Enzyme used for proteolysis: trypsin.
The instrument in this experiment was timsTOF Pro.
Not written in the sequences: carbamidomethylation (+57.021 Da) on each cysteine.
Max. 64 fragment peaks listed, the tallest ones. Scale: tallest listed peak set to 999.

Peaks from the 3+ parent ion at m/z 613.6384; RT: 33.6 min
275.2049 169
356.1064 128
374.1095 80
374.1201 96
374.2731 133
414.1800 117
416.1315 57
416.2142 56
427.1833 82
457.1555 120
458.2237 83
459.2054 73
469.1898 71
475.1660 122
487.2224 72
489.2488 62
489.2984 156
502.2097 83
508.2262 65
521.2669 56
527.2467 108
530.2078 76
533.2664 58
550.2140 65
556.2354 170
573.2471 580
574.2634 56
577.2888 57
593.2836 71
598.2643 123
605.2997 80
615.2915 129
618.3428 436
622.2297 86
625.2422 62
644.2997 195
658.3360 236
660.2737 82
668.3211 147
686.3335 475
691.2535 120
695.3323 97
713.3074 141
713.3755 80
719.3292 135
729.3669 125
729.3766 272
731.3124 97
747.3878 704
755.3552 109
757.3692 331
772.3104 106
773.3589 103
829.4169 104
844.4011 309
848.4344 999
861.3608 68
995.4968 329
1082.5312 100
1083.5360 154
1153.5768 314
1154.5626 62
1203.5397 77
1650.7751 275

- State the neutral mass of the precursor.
  Taking the proton mass 1.00728 off the m/z and then multiplying by 3 gives 1837.893 Da.

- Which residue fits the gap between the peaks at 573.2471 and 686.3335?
  The interval measures 113.0864 and matches leucine or isoleucine (L/I), residue mass 113.0841.

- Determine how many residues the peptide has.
  A total of 16 residues.

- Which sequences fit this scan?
  AKEEDLASFTEEDVKK - firm, 99%

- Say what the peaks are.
  y2+	275.20
int(EED-H2O)	356.11
int(EED)	374.12
y3+	374.27
y7-NH3++	416.21
b4+	458.22
int(TEED)	475.17
y8-H2O++	489.25
y4+	489.30
int(KEED)	502.21
b5+	573.25
y10++	577.29
y5+	618.34
a6+	658.34
b6-H2O+	668.32
b6+	686.33
y6-H2O+	729.38
y6+	747.39
b7+	757.37
b8+	844.40
y7+	848.43
y8+	995.50
y9+	1082.53
y10+	1153.58
b11-H2O+	1203.54

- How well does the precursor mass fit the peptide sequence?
  Error -0.6 ppm vs. calculated m/z 613.6388.